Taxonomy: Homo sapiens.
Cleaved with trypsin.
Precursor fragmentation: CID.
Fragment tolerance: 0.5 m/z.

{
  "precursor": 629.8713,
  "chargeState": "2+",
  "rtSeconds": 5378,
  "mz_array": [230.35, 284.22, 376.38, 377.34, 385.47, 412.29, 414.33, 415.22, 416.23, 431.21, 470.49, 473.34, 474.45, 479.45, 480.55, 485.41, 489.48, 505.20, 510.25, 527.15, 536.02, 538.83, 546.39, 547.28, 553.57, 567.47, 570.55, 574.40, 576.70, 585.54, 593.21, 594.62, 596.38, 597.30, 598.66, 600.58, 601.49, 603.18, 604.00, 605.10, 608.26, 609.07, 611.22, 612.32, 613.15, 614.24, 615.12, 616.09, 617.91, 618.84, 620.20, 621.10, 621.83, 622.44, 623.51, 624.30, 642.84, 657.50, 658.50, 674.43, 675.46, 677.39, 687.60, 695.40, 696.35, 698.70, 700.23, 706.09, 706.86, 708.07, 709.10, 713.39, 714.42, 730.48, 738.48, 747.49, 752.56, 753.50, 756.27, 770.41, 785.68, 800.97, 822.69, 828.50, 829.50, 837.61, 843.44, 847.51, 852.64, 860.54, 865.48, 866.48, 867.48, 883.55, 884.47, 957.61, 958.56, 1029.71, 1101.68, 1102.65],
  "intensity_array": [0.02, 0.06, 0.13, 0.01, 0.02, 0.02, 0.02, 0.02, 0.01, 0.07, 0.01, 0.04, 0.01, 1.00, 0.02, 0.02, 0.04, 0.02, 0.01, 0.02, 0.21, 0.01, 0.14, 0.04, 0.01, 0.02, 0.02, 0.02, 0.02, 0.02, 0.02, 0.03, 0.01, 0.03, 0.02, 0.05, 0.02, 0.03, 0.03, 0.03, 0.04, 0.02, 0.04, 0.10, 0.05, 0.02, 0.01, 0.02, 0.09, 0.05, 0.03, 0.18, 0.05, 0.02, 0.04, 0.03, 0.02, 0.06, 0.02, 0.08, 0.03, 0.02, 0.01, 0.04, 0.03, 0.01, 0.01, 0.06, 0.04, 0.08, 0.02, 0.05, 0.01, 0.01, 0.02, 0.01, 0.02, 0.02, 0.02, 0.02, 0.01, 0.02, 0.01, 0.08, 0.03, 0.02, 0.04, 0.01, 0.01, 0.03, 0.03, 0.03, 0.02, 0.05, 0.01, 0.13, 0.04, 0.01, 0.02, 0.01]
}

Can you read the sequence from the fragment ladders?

With m/z 629.8713 and charge 2+, the precursor has a neutral mass of 1257.728 Da.

y ladder from the C-terminus, baseline water + proton = 19.018:
y1 376.38: +357.36 = K(+229.16)
y2 489.48: +113.10 = L/I
y3 546.39: +56.91 = G
y4 674.43: +128.04 = Q
y5 860.54: +186.11 = W
y6 957.61: +97.07 = P
Remainder from the last y ion to MH+: 301.13 = a gap consistent with D + W

b ladder as read from the N-terminus, with a proton (1.007) as the base:
b 713.39: +712.38 = a stretch that the mass alone does not identify
b 883.55: +170.16 = a gap consistent with A + V, or G + L/I
Remainder from the last b ion to MH+ minus water: 357.17 = K(+229.16)

Combined: (301.13 Da)PWQGLK[TMT6plex]. These steps give only the mass of each gap. Read L as L or I.

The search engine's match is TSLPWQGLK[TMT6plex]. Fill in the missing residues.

301.13: TSL, 301.164 by calculation
Calculated mass 1257.728 Da; observed 1257.728 Da.

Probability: 0.99
Peak annotations: 376.38 -> y1; 489.48 -> y2; 546.39 -> y3; 674.43 -> y4; 860.54 -> y5; 957.61 -> y6; 479.45 -> y6++; 536.02 -> y7++; 713.39 -> b6; 883.55 -> b8; 657.50 -> y4-NH3; 284.22 -> b3-H2O; 695.40 -> b6-H2O; 865.48 -> b8-H2O; 866.48 -> b8-NH3; 621.10 -> precursor-H2O++; 377.34 -> y1 M+1; 547.28 -> y3 M+1; 658.50 -> y4-NH3 M+1; 675.46 -> y4 M+1; 714.42 -> b6 M+1; 867.48 -> b8-NH3 M+1; 884.47 -> b8 M+1; 958.56 -> y6 M+1